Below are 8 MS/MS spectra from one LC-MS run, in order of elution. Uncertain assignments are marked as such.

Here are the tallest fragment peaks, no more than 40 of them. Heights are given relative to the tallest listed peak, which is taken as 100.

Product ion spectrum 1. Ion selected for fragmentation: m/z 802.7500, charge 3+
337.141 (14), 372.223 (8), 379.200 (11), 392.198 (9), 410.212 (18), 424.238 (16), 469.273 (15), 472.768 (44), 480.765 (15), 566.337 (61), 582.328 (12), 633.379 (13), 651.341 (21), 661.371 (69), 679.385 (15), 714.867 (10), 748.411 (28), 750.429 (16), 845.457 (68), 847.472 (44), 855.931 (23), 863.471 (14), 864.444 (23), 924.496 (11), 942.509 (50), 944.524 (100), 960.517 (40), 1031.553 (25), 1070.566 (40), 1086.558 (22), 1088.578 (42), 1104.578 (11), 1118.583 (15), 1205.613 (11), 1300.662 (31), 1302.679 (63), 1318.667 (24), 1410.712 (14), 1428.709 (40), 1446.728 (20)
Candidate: EPQKPVPPSQP(+15.99)SSSPPPSPPPQK
Match probability: 75%
Peak assignments:
372.223  y3+
469.273  y4+
566.337  y5+
750.429  y7+
847.472  y8+
424.238  y8++
944.524  y9+
472.768  y9++
1031.553  y10+
1118.583  y11+
1205.613  y12+
1318.667  y13+
1446.728  y14+
864.444  y17++
679.385  b6+
960.517  b9+
480.765  b9++
1088.578  b10+
1300.662  y13-H2O+
1428.709  y14-H2O+
714.867  y14-H2O++
855.931  y17-NH3++
661.371  b6-H2O+
942.509  b9-H2O+
1070.566  b10-H2O+
379.200  internal-SPPP

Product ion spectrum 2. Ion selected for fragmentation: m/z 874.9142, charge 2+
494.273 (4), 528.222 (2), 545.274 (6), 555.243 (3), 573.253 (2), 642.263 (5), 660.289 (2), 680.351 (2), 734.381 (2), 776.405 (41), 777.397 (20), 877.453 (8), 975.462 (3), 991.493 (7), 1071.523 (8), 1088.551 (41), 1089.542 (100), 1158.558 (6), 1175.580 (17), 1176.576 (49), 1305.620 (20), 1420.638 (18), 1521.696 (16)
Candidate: LNTDESPN(+0.98)TPGQYGVR
Match probability: 90%
Competing matches: LNTDESPNTPGQ(+0.98)YGVR (5%)
Too few site-determining ions to place the modification firmly.
Peak assignments for the leading candidate:
494.273  y4+
776.405  y7+
877.453  y8+
1089.542  y10+
545.274  y10++
1176.576  y11+
1305.620  y12+
1420.638  y13+
1521.696  y14+
573.253  b5+
660.289  b6+
975.462  y9-NH3+
1071.523  y10-H2O+
1158.558  y11-H2O+
555.243  b5-H2O+

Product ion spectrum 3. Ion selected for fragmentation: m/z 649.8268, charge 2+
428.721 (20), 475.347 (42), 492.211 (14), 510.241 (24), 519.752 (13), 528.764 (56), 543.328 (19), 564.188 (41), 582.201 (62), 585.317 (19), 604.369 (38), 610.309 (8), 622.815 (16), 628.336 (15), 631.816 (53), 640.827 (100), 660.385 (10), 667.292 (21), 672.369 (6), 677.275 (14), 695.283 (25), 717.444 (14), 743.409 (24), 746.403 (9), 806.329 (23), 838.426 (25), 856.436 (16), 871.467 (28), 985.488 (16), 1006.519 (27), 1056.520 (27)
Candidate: ELAEDIESLKK, carrying an aluminium ion in place of three protons (+23.958 Da) at an undetermined site
Match probability: 90%
Peak assignments:
604.369  y5+
717.444  y6+
856.436  y7+
428.721  y7++
985.488  y8+
1056.520  y9+
528.764  y9++
582.201  b5+
695.283  b6+
838.426  y7-H2O+
519.752  y9-H2O++
564.188  b5-H2O+
677.275  b6-H2O+
806.329  b7-H2O+
667.292  a6+
640.827  precursor-H2O++

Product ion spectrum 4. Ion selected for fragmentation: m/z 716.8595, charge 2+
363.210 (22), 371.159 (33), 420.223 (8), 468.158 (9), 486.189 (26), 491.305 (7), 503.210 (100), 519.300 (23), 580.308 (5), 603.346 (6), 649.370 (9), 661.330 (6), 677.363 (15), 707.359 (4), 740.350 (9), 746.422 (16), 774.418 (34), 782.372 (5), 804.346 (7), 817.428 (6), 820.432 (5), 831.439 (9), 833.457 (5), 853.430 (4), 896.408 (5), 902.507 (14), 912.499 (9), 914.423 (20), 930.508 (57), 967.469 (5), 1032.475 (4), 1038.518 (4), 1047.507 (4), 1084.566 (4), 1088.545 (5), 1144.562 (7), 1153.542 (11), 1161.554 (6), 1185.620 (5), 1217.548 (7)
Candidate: VGPPPAPSGGLPGTDN
Match probability: 90%
Peak assignments:
503.210  y5+
914.423  y10+
519.300  b6+
817.428  b10+
930.508  b11+
1084.566  b13+
1185.620  b14+
486.189  y5-NH3+
896.408  y10-H2O+
1161.554  y13-H2O+
912.499  b11-H2O+
902.507  a11+
371.159  internal-PGTD

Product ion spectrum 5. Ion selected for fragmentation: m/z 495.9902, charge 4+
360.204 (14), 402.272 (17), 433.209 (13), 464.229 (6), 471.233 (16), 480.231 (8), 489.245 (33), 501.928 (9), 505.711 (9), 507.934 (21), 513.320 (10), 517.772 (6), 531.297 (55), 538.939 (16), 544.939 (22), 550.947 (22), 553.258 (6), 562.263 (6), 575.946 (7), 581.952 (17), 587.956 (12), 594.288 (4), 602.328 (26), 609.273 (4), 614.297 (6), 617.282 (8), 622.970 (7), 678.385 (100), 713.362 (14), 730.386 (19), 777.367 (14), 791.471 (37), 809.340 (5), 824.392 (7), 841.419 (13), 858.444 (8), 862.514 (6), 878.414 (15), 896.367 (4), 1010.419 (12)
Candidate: unassigned

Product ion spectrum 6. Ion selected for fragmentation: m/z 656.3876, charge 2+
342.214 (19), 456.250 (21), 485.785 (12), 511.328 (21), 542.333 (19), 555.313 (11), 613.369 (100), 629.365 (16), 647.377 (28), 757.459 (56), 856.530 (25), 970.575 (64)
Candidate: DIINVKP(+15.99)LIDR
Match probability: 70%
Peak assignments:
629.365  y5+
757.459  y6+
856.530  y7+
970.575  y8+
485.785  y8++
542.333  y9++
456.250  b4+
555.313  b5+
342.214  b6++
647.377  precursor-H2O++

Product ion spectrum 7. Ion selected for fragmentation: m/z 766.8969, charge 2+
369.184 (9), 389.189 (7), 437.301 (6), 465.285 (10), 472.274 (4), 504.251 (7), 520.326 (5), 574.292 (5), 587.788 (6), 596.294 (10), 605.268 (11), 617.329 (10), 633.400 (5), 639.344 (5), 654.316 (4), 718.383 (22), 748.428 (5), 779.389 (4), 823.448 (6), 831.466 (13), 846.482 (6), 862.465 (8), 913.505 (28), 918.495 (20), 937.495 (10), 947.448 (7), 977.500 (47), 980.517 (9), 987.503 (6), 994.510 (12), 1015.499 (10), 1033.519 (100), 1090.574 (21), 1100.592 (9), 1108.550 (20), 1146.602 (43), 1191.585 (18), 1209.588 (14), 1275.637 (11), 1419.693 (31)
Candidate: IGSEIS(+27.99)SLTLEEAR
Match probability: 90%
Peak assignments:
504.251  y4+
617.329  y5+
718.383  y6+
831.466  y7+
918.495  y8+
1033.519  y9+
1146.602  y10+
1275.637  y11+
1419.693  y13+
1015.499  y9-H2O+
369.184  b4-H2O+

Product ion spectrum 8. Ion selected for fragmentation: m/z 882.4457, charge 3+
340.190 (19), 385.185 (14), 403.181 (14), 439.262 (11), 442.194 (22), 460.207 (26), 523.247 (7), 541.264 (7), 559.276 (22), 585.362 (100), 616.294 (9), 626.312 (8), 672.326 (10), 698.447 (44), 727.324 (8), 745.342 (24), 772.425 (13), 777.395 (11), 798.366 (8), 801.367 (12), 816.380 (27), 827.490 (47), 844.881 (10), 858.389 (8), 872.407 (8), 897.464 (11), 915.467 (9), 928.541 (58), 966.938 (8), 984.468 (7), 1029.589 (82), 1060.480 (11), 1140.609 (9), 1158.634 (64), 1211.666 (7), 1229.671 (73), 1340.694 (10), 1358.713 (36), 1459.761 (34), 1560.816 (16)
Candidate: ATTE(+57.02)VGEAPATTTEAETTELPEIVK
Match probability: 55%
Competing matches: (+57.02)-ATTEVGEAPATTTEAETTELPEIVK (10%)
Too few site-determining ions to place the modification firmly.
Peak assignments for the leading candidate:
585.362  y5+
698.447  y6+
827.490  y7+
928.541  y8+
1029.589  y9+
1158.634  y10+
1229.671  y11+
1358.713  y12+
1459.761  y13+
1560.816  y14+
460.207  b4+
559.276  b5+
616.294  b6+
745.342  b7+
816.380  b8+
984.468  b10+
1211.666  y11-H2O+
1340.694  y12-H2O+
442.194  b4-H2O+
541.264  b5-H2O+
727.324  b7-H2O+
798.366  b8-H2O+
340.190  internal-ELP

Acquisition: Source organism: Arabidopsis thaliana. The sample: strain: Col-0; time: 2.5 weeks growth; medium: soil, 16 hour photoperiod. Proteolytic enzyme: trypsin. MS/MS acquired on Q Exactive.